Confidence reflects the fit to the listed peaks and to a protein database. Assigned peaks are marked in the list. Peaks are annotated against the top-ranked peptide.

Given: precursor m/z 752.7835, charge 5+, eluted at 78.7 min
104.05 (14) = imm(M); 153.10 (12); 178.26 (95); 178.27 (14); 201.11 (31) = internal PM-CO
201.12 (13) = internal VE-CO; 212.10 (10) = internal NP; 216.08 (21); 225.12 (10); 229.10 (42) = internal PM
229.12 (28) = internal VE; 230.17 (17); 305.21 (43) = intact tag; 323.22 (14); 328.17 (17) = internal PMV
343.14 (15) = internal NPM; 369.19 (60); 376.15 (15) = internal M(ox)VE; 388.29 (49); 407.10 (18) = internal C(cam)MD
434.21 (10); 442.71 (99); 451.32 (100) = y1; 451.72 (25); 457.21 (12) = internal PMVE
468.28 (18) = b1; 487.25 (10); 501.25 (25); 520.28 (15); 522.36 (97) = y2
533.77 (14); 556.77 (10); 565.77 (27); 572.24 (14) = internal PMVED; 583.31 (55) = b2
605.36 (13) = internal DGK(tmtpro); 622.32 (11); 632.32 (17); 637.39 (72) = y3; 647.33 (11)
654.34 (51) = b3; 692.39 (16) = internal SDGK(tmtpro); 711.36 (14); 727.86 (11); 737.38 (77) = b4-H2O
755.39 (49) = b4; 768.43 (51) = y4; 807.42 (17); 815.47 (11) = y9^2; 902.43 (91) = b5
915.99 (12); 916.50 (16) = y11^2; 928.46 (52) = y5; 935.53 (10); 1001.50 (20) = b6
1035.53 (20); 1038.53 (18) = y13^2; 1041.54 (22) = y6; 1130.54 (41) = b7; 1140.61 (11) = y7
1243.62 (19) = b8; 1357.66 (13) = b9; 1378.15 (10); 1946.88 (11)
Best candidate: (tmtpro)-YDATM(ox)VEINPMVEDSDGK(tmtpro)VLC(cam)MDAK(tmtpro) (99%)
Modifications: a TMTpro tag on the N-terminus, oxidation on M5, a TMTpro tag on K18, carbamidomethylation on C21 and a TMTpro tag on K25
Calculated mass: 3758.8697 Da
Precursor mass error: +3.0 ppm
Explained intensity: 64%
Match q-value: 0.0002
Protein: Succinate--CoA ligase [ADP-forming] subunit beta, mitochondrial (Sucla2, Q9Z2I9)
Location: 250-274
Protein's organism: Mus musculus
Observed mass: 3758.881 Da

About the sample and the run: Sampled organism(s): Mus musculus. Conditions of this sample: material: heart. The digesting enzyme was trypsin. Fragmentation by HCD; spectra measured on Orbitrap Fusion Lumos.